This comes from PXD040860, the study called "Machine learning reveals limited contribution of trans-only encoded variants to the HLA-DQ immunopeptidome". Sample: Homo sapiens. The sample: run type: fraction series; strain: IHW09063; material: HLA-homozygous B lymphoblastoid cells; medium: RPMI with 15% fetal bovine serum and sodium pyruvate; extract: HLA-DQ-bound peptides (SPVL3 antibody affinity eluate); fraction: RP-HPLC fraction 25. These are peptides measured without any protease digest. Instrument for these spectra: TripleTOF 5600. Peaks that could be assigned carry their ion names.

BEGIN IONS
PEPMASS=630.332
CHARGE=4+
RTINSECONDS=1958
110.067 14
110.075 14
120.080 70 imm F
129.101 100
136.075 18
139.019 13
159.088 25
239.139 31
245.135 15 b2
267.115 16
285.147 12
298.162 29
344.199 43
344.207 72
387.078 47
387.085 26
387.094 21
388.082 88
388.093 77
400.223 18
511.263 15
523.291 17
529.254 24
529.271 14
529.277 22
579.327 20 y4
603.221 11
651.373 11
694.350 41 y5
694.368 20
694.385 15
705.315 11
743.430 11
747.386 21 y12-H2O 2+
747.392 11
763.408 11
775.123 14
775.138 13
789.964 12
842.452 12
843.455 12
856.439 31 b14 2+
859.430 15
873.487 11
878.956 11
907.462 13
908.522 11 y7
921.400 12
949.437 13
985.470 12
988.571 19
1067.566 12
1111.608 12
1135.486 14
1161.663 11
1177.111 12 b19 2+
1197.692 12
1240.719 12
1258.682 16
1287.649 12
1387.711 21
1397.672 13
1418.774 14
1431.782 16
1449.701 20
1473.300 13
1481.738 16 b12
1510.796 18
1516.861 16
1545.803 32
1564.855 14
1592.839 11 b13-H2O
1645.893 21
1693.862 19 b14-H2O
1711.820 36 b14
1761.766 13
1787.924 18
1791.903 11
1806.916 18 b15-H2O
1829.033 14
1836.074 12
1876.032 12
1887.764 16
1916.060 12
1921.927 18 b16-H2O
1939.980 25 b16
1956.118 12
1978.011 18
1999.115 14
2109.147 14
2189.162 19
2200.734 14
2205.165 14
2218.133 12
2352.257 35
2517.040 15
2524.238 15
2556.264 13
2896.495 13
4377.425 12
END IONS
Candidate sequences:
* FPENLRHLKNTMETIDWKVF, 90%
Mods: none | Formula: C116H176N30O31S | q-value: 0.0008 | Protein: HLA class II histocompatibility antigen gamma chain (CD74, P04233) | Residues: 162-181 | Observed mass: 2517.299 Da | Residues whose order the peaks leave open: F1-P2, E3-M12, W17-V19